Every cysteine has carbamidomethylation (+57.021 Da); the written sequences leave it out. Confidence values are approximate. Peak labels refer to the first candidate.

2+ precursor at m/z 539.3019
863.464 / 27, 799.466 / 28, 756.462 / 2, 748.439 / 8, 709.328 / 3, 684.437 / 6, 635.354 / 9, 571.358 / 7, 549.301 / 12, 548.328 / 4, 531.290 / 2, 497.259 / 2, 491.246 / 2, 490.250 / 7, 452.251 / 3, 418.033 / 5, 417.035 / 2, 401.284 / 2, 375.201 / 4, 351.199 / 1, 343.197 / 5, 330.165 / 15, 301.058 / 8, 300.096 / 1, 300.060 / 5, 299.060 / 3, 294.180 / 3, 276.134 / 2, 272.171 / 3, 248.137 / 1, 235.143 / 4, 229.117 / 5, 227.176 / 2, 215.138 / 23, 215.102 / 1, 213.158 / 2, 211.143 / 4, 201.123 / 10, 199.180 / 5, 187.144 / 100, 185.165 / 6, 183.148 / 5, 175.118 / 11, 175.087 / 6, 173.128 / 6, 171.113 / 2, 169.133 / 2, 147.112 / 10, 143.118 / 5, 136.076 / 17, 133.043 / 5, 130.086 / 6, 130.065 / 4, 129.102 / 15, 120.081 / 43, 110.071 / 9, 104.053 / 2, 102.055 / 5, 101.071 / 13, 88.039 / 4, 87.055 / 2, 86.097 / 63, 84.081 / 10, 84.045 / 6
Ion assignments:
187.144  a_2
86.097  immonium L/I
799.466  y_7-CH4SO
863.464  y_7
215.138  b_2
330.165  b_3
175.118  y_1
201.123  internal-LS
635.354  y_5
748.439  y_6
571.358  y_5-CH4SO
173.128  internal-LS-CO
684.437  y_6-CH4SO
229.117  internal-LD
199.180  internal-IL-CO
88.039  immonium D
548.328  y_4
227.176  internal-IL
104.053  immonium M
401.284  y_3
531.290  y_4-NH3
Match: TLDLSM[Oxidation]ILR
Confidence in the match: 99%
Other possibilities: none found
Modifications: oxidation on M6
Chemical formula: C46H84N12O15S
Error: -0.7 ppm
Explained intensity: 57%
Bonds covered: 6 of 8
Stretches of unproven order: T1-L2

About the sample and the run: This one is from Nasonia vitripennis. The digestion used trypsin. For these measurements the instrument was Q Exactive HF.